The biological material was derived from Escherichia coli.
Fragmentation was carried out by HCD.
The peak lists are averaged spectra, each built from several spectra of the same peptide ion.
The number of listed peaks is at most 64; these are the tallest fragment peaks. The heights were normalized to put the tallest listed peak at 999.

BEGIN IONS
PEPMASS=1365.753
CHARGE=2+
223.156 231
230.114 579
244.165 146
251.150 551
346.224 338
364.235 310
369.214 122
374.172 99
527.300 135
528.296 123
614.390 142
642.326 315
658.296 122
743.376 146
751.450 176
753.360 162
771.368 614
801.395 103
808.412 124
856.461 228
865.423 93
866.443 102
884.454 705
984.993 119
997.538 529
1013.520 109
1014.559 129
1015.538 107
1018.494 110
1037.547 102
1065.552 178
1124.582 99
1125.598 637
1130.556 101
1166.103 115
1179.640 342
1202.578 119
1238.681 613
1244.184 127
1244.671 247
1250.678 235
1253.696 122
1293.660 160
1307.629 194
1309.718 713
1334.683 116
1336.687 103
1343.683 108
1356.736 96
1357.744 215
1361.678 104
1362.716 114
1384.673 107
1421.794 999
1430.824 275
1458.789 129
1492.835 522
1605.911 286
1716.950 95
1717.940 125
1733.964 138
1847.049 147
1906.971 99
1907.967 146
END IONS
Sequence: HLIYDEILQLAPAGAFNLHGSLLPK 99%
Modifications: none; Bonds covered: 14 of 24; Order not shown by the fragments: H1-L2, P12-A13, G14-L18, G20-L23, P24-K25
Explained peaks: 244.165 y2, 614.390 y6, 751.450 y7, 1253.696 y12, 1421.794 y14, 1492.835 y15, 1733.964 y17, 1847.049 y18, 251.150 b2, 364.235 b3, 527.300 b4, 642.326 b5, 771.368 b6, 884.454 b7, 997.538 b8, 1125.598 b9, 1238.681 b10, 1309.718 b11, 1244.184 b23^2, 1716.950 y17-NH3, 346.224 b3-H2O, 753.360 b6-H2O, 866.443 b7-H2O, 223.156 a2, 743.376 a6, 856.461 a7, 1356.736 prec-H2O^2, 1244.671 b23^2 13C, 1717.940 y17-NH3 13C